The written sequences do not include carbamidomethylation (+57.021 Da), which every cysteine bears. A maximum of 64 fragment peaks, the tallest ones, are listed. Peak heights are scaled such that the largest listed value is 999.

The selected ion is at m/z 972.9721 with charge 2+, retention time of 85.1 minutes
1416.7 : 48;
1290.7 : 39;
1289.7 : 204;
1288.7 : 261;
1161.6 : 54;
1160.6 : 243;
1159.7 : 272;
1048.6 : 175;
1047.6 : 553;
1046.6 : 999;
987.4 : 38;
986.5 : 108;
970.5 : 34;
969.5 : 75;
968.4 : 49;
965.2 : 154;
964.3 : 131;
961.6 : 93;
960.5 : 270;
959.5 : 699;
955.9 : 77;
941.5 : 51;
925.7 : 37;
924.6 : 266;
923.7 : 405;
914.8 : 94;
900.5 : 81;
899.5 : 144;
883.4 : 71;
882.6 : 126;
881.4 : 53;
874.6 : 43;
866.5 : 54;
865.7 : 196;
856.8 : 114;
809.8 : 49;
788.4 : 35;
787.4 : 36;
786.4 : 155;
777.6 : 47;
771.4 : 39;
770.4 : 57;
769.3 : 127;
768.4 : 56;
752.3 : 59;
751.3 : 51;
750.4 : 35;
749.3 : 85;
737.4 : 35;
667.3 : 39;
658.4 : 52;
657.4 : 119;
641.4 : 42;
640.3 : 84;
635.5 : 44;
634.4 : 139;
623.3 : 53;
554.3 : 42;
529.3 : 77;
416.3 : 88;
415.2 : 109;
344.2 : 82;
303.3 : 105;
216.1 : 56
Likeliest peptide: SQQANQEISPLDSMIQR
Certainty: 99%
Competing matches: nothing close
Molecular formula: C79H133N25O30S; Calculated monoisotopic mass: 1943.9371 Da; Mass error: -3.8 ppm; Backbone bonds with an ion: 12 of 16; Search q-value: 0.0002; Species: Homo sapiens; Termini: one end was not made by the enzyme
Marked peaks: y2 at 303.3, y3 at 416.3, y5 at 634.4, y6 at 749.3, y8 at 959.5, y9 at 1046.6, y10 at 1159.7, y11 at 1288.7, y12 at 1416.7, y15 2+ at 865.7, b2 at 216.1, b3 at 344.2, b4 at 415.2, b6 at 657.4, b7 at 786.4, b8 at 899.5, b9 at 986.5, y8-H2O at 941.5, b6-NH3 at 640.3, b7-H2O at 768.4, b7-NH3 at 769.3, b8-H2O at 881.4, b9-H2O at 968.4, b9-NH3 at 969.5, parent-H2O 2+ at 964.3, y5 isotope at 635.5, b6-NH3 isotope at 641.4, b6 isotope at 658.4, y6 isotope at 750.4, b7-NH3 isotope at 770.4, b7 isotope at 787.4, b8 isotope at 900.5, y8 isotope at 960.5, b9-NH3 isotope at 970.5, b9 isotope at 987.4, y9 isotope at 1047.6, y10 isotope at 1160.6, y11 isotope at 1289.7

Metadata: Sample source (organism): Homo sapiens. Proteolysis: trypsin. Acquired on Orbitrap Fusion with CID. The fragment scans are low resolution (about ±0.5 m/z).